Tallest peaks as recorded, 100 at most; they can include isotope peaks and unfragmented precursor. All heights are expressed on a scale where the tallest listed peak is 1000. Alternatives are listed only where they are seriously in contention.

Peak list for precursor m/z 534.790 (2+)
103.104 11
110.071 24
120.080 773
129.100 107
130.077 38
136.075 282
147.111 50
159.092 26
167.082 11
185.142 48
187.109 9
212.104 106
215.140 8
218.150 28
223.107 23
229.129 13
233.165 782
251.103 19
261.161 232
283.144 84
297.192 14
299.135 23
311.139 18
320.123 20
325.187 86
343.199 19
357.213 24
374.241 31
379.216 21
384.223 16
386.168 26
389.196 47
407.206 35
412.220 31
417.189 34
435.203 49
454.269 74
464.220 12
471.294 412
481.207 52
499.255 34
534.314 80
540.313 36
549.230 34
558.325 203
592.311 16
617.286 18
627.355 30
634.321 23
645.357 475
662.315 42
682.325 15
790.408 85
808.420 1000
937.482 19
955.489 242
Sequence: LFYSSPNLK (secure)
Mods: none
Chemical formula: C51H77N11O14
Observed mass: 1067.565 Da
Marked peaks: 120.080 [imm. F], 136.075 [imm. Y], 147.111 [y1], 212.104 [internal PN], 223.107 [internal YS-CO], 233.165 [a2], 251.103 [internal YS], 261.161 [b2], 283.144 [internal FY-CO], 299.135 [internal SPN], 311.139 [internal FY], 325.187 [internal PNL], 357.213 [y3-NH3], 374.241 [y3], 386.168 [internal SSPN], 412.220 [internal SPNL], 454.269 [y4-NH3], 471.294 [y4], 540.313 [y5-H2O], 558.325 [y5], 645.357 [y6], 790.408 [y7-H2O], 808.420 [y7], 937.482 [y8-H2O], 955.489 [y8]

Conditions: The proteins were cleaved with trypsin.